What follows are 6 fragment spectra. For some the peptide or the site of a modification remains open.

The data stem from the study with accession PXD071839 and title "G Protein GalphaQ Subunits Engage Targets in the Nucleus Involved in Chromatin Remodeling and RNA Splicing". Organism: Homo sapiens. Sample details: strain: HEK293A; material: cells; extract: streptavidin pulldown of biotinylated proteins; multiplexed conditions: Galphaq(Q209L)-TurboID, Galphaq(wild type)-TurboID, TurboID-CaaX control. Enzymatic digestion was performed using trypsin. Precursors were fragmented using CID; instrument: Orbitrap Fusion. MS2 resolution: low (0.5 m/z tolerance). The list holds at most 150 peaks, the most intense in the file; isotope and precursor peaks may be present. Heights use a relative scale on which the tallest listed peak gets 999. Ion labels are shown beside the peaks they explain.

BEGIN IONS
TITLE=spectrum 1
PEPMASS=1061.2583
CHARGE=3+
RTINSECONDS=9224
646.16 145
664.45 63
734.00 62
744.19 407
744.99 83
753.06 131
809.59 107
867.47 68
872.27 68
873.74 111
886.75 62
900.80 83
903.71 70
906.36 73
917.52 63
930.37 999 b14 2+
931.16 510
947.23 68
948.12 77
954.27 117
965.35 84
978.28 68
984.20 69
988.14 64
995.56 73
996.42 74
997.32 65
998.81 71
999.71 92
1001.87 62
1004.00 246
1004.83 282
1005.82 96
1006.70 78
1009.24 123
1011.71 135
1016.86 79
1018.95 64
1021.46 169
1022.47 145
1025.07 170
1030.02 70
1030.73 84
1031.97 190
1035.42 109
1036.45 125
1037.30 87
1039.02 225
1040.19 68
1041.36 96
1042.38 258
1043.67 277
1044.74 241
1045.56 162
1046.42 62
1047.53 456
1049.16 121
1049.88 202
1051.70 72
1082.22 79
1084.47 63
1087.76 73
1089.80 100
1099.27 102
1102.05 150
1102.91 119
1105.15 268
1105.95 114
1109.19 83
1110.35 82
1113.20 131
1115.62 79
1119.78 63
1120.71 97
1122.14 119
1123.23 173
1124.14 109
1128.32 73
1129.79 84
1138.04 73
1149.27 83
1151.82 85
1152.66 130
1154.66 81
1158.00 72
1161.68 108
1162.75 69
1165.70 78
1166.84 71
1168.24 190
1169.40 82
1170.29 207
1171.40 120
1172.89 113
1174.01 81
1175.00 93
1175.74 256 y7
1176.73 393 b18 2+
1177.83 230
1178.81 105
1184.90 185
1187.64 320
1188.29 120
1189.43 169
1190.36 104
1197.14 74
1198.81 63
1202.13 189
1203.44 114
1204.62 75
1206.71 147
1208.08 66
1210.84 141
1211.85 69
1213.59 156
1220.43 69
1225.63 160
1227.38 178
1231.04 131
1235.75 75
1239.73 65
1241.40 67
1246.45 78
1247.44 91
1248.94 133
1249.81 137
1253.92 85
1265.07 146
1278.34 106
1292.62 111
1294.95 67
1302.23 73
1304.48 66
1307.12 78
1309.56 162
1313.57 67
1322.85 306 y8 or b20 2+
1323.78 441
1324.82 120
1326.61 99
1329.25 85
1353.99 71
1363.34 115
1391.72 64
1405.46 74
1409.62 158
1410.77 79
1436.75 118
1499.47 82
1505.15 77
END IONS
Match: [TMTpro]-TPGDQILN[Deamidated]FTILQIFPFTYESK[TMTpro]
Posterior probability: 0.15
Close rivals: [TMTpro]-TPGDQ[Deamidated]ILNFTILQIFPFTYESK[TMTpro] (0.10); [TMTpro]-TPGDQILNFTILQIFPFTYESK[TMTpro] isolated at M+1 (0.10); [TMTpro]-TPGDQILNFTILQ[Deamidated]IFPFTYESK[TMTpro] (0.10); something else (0.55)
The extra dalton could be deamidation or an isotope peak.

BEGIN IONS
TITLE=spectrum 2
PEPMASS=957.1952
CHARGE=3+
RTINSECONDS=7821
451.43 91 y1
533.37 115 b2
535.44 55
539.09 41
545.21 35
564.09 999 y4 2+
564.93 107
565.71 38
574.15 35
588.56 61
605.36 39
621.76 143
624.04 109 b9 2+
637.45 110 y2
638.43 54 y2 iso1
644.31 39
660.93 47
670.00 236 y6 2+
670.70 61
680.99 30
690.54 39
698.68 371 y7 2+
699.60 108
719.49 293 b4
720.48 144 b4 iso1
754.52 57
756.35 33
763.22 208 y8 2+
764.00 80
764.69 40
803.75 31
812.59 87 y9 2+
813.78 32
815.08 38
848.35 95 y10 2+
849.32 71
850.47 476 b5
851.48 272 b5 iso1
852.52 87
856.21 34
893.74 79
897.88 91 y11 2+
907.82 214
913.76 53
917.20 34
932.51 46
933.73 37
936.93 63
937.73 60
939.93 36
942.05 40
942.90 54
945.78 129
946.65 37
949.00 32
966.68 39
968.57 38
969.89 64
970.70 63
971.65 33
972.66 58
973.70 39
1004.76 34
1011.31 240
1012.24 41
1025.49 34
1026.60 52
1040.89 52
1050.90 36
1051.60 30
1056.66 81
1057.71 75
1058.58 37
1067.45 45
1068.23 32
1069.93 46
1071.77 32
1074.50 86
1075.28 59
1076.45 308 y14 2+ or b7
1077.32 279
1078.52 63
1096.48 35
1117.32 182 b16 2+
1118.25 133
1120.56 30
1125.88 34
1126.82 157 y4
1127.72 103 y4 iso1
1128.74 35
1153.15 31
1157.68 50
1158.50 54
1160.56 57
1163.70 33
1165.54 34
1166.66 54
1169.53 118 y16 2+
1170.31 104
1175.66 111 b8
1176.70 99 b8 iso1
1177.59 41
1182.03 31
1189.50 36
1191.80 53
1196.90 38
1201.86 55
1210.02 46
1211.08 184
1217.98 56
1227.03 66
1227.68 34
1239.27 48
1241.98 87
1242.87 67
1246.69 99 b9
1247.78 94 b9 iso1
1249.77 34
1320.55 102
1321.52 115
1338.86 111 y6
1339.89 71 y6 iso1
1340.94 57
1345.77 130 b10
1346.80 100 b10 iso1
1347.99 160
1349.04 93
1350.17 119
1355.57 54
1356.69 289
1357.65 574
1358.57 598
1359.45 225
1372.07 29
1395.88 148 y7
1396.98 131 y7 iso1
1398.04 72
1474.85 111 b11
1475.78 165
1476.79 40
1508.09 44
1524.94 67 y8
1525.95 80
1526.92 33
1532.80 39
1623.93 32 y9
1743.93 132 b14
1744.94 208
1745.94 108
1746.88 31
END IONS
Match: [TMTpro]-LDADMPEVAVEGPN[Deamidated]GK[TMTpro]WK[TMTpro]
Posterior probability: 0.99
Close rivals: none in contention
Precursor error: +4.3 ppm; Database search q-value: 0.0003; Source protein: Neuroblast differentiation-associated protein AHNAK (AHNAK, Q09666)

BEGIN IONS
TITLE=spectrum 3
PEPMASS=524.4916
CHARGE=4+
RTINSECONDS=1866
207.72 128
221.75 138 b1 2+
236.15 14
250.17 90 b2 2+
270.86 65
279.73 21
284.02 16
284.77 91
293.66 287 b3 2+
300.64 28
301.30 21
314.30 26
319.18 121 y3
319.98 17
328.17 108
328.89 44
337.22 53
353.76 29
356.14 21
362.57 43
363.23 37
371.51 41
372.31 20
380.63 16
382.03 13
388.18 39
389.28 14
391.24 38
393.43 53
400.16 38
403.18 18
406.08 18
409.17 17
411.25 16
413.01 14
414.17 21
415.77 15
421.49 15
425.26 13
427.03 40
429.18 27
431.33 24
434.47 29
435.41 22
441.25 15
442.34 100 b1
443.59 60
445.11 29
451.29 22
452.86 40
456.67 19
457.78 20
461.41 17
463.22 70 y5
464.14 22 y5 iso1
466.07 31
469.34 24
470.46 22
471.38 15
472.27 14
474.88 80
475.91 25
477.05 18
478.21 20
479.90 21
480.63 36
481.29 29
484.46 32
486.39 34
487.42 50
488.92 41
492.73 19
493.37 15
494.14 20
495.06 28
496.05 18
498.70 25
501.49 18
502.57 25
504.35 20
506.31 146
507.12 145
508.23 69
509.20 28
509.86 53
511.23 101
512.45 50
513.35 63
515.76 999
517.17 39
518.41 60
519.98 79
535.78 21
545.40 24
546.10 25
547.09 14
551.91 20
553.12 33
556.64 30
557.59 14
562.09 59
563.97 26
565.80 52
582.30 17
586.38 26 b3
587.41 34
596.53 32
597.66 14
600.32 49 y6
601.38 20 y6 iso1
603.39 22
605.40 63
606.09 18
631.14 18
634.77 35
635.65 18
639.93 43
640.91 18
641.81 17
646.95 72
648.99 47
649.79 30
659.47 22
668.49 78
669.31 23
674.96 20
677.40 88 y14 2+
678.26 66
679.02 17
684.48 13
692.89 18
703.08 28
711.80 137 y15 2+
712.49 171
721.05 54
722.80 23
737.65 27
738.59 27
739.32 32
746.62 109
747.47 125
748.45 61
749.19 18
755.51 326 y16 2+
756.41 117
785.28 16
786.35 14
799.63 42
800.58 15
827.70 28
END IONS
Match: [TMTpro]-HGSSS[Dehydrated]GSSSSYGQHGSGSR
Posterior probability: 0.45
Close rivals: [TMTpro]-HGSS[Dehydrated]SGSSSSYGQHGSGSR (0.35); [TMTpro]-HGS[Dehydrated]SSGSSSSYGQHGSGSR (0.05); something else (0.15)
Same sequence; the site is what is uncertain.
Source protein: Hornerin (HRNR, Q86YZ3)

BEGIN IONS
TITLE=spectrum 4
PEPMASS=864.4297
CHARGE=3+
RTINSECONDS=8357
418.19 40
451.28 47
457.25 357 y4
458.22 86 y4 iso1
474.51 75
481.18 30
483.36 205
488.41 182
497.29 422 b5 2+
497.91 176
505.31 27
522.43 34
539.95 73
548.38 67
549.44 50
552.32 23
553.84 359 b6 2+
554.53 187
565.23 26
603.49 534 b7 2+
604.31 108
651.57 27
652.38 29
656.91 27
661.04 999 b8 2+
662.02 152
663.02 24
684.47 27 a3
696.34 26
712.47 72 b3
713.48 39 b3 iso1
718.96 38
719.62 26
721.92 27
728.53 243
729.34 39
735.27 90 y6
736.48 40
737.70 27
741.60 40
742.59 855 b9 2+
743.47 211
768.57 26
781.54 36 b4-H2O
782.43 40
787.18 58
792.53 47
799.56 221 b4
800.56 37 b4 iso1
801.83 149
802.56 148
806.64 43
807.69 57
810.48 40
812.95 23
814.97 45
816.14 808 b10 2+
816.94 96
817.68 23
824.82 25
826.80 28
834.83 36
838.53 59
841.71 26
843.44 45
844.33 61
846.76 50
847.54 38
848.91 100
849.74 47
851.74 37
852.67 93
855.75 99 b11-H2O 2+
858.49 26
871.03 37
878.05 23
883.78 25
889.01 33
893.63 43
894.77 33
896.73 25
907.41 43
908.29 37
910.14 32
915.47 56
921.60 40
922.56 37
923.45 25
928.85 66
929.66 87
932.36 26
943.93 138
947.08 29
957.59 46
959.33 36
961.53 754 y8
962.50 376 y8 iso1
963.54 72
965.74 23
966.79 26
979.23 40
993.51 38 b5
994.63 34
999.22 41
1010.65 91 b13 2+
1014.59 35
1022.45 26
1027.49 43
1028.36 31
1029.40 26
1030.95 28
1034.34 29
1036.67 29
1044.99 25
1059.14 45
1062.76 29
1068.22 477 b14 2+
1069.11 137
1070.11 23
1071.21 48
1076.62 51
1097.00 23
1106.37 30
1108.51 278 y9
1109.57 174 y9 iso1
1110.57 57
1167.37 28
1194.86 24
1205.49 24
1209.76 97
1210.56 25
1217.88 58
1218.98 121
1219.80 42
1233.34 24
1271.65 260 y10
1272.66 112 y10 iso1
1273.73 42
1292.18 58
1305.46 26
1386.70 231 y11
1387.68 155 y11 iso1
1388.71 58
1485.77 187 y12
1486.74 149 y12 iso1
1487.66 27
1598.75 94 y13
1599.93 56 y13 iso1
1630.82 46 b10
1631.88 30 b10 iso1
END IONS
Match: [TMTpro]-IMYSH[Carbamidomethyl]LVDYFPEYDGPQR
Posterior probability: 0.75
Close rivals: something else (0.25)

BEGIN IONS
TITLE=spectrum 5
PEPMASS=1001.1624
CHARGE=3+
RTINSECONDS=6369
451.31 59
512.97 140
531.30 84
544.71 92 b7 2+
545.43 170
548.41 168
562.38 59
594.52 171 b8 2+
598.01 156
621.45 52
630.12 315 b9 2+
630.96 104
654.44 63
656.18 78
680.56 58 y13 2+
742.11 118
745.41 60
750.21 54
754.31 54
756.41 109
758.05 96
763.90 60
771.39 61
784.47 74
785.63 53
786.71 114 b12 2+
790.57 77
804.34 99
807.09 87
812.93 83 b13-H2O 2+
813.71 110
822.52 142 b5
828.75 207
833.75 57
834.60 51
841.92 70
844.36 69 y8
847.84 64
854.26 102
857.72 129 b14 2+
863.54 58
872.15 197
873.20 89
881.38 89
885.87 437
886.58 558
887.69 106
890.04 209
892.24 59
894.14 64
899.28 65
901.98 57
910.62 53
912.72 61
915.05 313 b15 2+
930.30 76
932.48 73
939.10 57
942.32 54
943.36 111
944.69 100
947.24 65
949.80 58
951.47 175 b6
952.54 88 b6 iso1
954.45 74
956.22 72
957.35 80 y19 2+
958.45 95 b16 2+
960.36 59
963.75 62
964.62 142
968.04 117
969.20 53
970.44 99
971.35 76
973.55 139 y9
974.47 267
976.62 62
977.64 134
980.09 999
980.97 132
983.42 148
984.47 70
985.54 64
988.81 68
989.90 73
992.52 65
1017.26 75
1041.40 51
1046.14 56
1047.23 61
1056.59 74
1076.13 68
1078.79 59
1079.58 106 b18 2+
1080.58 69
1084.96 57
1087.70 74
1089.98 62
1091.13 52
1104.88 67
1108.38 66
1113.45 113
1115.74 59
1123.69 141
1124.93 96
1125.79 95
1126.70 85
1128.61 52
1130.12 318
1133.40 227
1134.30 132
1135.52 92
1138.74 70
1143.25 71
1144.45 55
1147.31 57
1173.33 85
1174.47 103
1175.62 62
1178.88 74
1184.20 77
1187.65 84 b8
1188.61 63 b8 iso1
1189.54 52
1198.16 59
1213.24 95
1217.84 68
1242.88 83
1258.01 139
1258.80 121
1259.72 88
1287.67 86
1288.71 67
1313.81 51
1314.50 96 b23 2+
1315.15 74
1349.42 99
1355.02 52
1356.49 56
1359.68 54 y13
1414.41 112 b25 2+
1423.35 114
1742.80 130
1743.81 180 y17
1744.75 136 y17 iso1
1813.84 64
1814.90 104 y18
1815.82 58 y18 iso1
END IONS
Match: [TMTpro]-M[Oxidation]AEIGEHVAPSEAAN[Deamidated]SLEQAQAAAER
Posterior probability: 0.85
Close rivals: something else (0.15)
Precursor error: +7.8 ppm; Source protein: Multifunctional protein CAD (CAD, P27708)

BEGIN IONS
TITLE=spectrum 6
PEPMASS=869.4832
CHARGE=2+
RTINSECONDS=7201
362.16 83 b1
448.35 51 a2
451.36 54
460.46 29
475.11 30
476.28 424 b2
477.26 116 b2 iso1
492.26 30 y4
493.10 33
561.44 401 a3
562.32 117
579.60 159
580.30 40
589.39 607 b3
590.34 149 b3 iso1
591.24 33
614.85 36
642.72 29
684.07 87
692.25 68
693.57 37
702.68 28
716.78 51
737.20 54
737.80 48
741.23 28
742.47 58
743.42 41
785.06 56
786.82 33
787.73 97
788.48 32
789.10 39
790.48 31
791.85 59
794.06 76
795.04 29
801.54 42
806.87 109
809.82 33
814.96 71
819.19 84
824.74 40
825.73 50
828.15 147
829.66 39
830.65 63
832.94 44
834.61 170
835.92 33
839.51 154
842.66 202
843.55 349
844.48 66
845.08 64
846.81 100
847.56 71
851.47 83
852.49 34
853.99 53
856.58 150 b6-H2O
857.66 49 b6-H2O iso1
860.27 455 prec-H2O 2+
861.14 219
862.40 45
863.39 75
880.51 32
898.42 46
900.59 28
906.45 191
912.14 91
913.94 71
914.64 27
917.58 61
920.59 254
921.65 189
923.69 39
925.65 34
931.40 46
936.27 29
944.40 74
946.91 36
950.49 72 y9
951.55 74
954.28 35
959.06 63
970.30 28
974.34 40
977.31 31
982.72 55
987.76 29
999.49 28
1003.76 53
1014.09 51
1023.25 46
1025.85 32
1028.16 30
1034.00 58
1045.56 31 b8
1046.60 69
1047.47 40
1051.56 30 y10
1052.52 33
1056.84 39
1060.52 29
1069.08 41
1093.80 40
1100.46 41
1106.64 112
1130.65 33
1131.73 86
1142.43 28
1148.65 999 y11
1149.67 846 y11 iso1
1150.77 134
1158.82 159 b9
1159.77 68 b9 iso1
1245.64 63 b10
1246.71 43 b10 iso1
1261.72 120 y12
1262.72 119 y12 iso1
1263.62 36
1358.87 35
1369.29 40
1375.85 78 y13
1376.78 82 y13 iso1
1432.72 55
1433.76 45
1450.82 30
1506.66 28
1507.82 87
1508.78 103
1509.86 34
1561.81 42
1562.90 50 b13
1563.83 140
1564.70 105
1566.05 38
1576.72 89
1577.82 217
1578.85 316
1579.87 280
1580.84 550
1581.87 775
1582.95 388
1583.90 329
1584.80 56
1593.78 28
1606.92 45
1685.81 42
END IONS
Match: [TMTpro]-GNLPTSGNISGFIR isolated at M+1
Posterior probability: 0.65
Close rivals: [TMTpro]-GNLPTSGN[Deamidated]ISGFIR (0.25); something else (0.10)
The extra dalton could be deamidation or an isotope peak.
Source protein: Dual E2 ubiquitin-conjugating enzyme/E3 ubiquitin-protein ligase BIRC6 (BIRC6, Q9NR09)